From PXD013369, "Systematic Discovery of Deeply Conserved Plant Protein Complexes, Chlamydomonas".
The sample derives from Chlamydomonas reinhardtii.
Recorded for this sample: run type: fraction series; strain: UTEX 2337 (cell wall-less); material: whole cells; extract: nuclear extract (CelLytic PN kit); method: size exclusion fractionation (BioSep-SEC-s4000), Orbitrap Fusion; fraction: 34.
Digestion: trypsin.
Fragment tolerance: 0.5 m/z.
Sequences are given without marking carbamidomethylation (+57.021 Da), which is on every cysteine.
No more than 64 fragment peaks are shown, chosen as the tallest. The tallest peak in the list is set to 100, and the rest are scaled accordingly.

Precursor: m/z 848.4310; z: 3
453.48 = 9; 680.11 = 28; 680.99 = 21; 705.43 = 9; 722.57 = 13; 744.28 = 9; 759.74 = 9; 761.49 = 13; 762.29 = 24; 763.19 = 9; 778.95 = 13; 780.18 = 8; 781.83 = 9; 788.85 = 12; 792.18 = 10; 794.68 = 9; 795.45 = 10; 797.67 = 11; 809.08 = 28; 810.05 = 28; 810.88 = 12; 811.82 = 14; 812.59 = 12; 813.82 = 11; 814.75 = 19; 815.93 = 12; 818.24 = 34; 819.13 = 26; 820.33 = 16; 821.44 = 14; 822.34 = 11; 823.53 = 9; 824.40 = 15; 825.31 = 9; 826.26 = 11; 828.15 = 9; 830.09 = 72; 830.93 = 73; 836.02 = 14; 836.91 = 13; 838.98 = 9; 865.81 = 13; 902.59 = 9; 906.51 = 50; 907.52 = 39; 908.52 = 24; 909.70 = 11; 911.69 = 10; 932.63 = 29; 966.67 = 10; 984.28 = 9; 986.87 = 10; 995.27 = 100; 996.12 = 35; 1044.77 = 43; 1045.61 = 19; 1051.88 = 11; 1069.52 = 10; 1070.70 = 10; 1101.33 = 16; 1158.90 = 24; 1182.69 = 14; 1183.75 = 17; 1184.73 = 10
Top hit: LNDLVGSDIGLHVGANFVTSFPDR - 0.98
Mods: none
Calculated mass: 2542.2816 Da
Explained intensity: 20%
From protein: Uncharacterized protein (CHLRE_16g695050v5, A0A2K3CS97)
Neutral mass: 2542.271 Da
Peak annotations: 995.27 (y19^2); 1044.77 (y20^2); 809.08 (y15^2); 1158.90 (y22^2); 1101.33 (y21^2); 722.57 (b15-H2O^2 or y6); 966.67 (y18^2); 911.69 (b18^2)